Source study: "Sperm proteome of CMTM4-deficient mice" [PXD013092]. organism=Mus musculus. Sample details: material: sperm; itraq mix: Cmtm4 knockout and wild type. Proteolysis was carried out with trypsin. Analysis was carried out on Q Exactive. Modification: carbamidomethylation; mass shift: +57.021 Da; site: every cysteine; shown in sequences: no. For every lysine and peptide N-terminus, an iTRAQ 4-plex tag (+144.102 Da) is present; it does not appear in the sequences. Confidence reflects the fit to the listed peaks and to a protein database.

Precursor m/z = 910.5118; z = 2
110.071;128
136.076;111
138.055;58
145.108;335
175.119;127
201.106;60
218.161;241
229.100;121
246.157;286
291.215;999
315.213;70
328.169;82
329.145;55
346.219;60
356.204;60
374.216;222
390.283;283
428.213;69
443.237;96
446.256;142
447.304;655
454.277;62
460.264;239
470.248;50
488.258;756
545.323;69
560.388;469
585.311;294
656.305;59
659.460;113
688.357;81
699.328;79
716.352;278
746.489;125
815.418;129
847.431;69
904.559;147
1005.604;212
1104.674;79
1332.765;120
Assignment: TQNPMVTGTSVLGVK
Conf.: near certain
Mods: only the fixed ones
Formula: C73[13C]6H138N20[15N]2O24S
Theoretical neutral mass: 1819.0117 Da
Intensity explained: 86%
Bonds covered: 13 of 14
Protein's organism: Mus musculus
Neutral mass: 1819.009 Da
Order not shown by the fragments: G8-T9
Peak labels:
y1	291.215
y2	390.283
y3	447.304
y4	560.388
y5	659.460
y6	746.489
y8	904.559
y9	1005.604
y10	1104.674
y12	1332.765
b1	246.157
b2	374.216
b3	488.258
b4	585.311
b5	716.352
b6	815.418
b2-H2O	356.204
b3-H2O	470.248
b5-NH3	699.328
a1	218.161
a2	346.219
a3	460.264
a5	688.357
internal PM-CO	201.106
internal PM	229.100
internal PMV	328.169
cleaved tag	145.108